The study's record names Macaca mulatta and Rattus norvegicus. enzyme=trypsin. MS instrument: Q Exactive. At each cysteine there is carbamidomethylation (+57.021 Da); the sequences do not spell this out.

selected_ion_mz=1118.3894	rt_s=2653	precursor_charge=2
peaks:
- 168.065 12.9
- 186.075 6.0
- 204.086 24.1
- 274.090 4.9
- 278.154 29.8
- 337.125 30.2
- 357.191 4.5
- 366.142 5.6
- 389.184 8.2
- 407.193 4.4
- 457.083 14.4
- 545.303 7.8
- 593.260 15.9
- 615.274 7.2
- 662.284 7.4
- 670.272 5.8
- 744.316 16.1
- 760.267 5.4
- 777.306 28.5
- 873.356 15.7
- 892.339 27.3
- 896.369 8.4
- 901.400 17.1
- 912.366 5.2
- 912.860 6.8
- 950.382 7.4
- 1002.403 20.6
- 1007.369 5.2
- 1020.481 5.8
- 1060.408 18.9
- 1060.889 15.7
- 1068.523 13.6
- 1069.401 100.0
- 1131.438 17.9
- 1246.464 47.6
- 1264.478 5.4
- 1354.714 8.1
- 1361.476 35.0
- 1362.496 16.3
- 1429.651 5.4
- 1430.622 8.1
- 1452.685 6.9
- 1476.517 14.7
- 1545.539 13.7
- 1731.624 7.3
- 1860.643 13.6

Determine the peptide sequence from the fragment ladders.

The 2+ precursor ion, m/z 1118.3894, has neutral mass 2234.764 Da.

From a start of water plus a proton (19.018), the y ions read from the C-terminal end:
y2 278.154: +259.136 = a gap that could be K + M
y3 407.193: +129.039 = E
y(n) 593.260: +186.067 = a gap that could be W, or A + D, or E + G
y(n) 760.267: +167.007 = S(+79.97)
Going from the last y ion to the whole peptide (MH+): 1475.50 = a gap that this step does not resolve

The b-ion series, read from the N-terminus, with a start of 1.007 (one proton):
b(n) 357.191: +356.184 = a gap that this step does not resolve
b(n) 615.274: +258.083 = a mass that would fit E + E
b(n) 744.316: +129.042 = E
b(n) 873.356: +129.040 = E
b(n) 1002.403: +129.047 = E
b(n) 1131.438: +129.035 = E
b(n) 1246.464: +115.026 = D
b(n) 1361.476: +115.012 = D
b(n) 1476.517: +115.041 = D

The steps fix (356.184 Da)(258.083 Da)EEEEDDDS(+79.97)(186.067 Da)E(259.136 Da), where a mass stands for residues that they leave open.

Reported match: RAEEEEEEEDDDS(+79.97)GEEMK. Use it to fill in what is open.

RAE weighs 356.181, for the gap of 356.184.
EE weighs 258.085, for the gap of 258.083.
GE weighs 186.064, for the gap of 186.067.
MK weighs 259.135, for the gap of 259.136.
Its calculated mass is 2234.768 Da, and the precursor gives 2234.764.

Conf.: 99%
Peak annotations: y_2 (278.15), y_3 (407.19), y_5 (593.26), y_6 (760.27), b_3 (357.19), b_5 (615.27), b_6 (744.32), b_7 (873.36), b_8 (1002.40), b_9 (1131.44), b_10 (1246.46), b_11 (1361.48), b_12 (1476.52), y_3-H2O (389.18), y_6-H3PO4 (662.28), y_7-H3PO4 (777.31), y_8-H3PO4 (892.34), y_9-H3PO4 (1007.37), b_13-H3PO4 (1545.54), b_15-H3PO4 (1731.62), b_16-H3PO4 (1860.64), precursor-H3PO4++ (1069.40)